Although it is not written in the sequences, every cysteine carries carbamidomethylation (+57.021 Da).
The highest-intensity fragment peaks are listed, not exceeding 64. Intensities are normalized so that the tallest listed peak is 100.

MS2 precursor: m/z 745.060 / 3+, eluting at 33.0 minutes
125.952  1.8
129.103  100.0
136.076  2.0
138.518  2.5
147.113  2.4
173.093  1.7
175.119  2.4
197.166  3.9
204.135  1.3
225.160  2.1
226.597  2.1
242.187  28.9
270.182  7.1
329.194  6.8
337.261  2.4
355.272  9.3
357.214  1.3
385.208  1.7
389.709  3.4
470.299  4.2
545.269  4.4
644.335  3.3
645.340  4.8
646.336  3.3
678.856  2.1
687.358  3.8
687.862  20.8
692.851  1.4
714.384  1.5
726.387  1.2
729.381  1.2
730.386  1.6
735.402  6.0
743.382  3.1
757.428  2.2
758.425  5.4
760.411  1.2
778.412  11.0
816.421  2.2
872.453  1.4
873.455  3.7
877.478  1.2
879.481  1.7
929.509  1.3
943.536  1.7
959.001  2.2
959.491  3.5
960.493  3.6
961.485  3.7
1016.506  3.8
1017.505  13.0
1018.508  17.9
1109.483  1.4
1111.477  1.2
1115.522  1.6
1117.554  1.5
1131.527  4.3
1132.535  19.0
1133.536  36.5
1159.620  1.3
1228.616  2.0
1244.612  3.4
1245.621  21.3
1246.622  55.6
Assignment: KSEMPAVKNEELVPGATFTGK
Certainty: fairly high, 90%
Not ruled out: none
Modifications: none
Calculated monoisotopic mass: 2232.1460 Da
Bond coverage: 7 of 20
Residues whose order the peaks leave open: K1-E3, P5-V7, K8-L12, P14-T19
Ions assigned: 129.103 y1-H2O+, 778.412 y8+, 389.709 y8++, 743.382 b7+, 147.113 y1+, 678.856 b12++, 173.093 b3++, 879.481 y17++, 204.135 y2+, 760.411 y8-H2O+, 877.478 y9+

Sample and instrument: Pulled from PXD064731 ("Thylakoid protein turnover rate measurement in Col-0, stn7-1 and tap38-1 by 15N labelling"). The sample material stems from Arabidopsis thaliana. Thylakoid proteins reduced (TCEP), alkylated (iodoacetamide), trypsin in-solution digest, C18 desalting; nano-LC (Ultimate 3000, PepMap C18) on Orbitrap Exploris 240 with a long acetonitrile gradient; 15N metabolic labelling for turnover. Experimental condition: strain: Col-0; genotype: wild type; treatment: 15N metabolic labelling. The enzyme used for digestion was trypsin. Fragment spectra were generated by HCD and measured on Orbitrap Exploris 240.